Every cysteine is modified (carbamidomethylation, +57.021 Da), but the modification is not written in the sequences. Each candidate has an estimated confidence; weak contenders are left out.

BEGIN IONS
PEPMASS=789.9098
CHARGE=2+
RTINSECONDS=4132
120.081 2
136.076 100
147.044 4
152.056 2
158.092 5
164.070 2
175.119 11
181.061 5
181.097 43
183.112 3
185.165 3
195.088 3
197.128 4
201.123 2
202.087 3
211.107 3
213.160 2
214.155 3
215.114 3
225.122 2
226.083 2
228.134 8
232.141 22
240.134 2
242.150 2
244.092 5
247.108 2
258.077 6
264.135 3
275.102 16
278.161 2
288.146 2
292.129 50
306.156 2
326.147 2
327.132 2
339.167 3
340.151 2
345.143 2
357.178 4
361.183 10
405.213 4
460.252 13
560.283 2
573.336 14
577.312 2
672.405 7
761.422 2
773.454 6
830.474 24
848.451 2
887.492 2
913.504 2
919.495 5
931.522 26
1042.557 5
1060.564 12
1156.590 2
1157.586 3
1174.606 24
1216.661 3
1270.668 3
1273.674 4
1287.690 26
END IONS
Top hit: YQLNETGTVIVEGR
Estimated confidence: 0.99
Other contenders: n/a
Modifications: none | Molecular formula: C68H111N19O24 | Theoretical neutral mass: 1577.8049 Da | Error: +0.1 ppm | Share of listed intensity explained: 79% | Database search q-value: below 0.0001 | Protein: Phosphoenolpyruvate synthase (ppsA, B4EX56)
Matched peaks: 175.119 = y1 +R, 232.141 = y2 +G, 361.183 = y3 +E, 460.252 = y4 +V, 573.336 = y5 +I, 672.405 = y6 +V, 773.454 = y7 +T, 830.474 = y8 +G, 931.522 = y9 +T, 1060.564 = y10 +E, 1174.606 = y11 +N, 1287.690 = y12 +L, 292.129 = b2 +YQ, 405.213 = b3 +L, 158.092 = y1-NH3, 215.114 = y2-NH3, 913.504 = y9-H2O, 1042.557 = y10-H2O, 1156.590 = y11-H2O, 1157.586 = y11-NH3, 1270.668 = y12-NH3, 275.102 = b2-NH3, 264.135 = a2, 183.112 = internal TV-H2O, 185.165 = internal VI-CO, 201.123 = internal TV, 213.160 = internal VI, 214.155 = internal QL-CO, 226.083 = internal NE-H2O, 228.134 = internal LN, 242.150 = internal QL, 244.092 = internal NE, 327.132 = internal NET-H2O, 339.167 = internal LNE-H2O, 345.143 = internal NET, 357.178 = internal LNE, 136.076 = imm(Y)

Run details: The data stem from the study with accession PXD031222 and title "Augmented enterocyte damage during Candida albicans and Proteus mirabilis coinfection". The study's record names Candida albicans and Proteus mirabilis HI4320. The study asks why coinfection of enterocytes with Candida albicans and Proteus mirabilis causes more host cell damage than either microbe alone. For proteomics, P. mirabilis was grown in plain cell culture medium (KBM) or in Candida-conditioned KBM (CCM) for 5 h. Bacterial pellets (proteome) and supernatants (secretome) were analysed to compare hemolysin HpmA abundance. The sample: strain: HI4320; medium: KBM cell culture medium; treatment: none (unconditioned medium); time: 5 h. The protease here was trypsin. For these measurements the instrument was Q Exactive HF.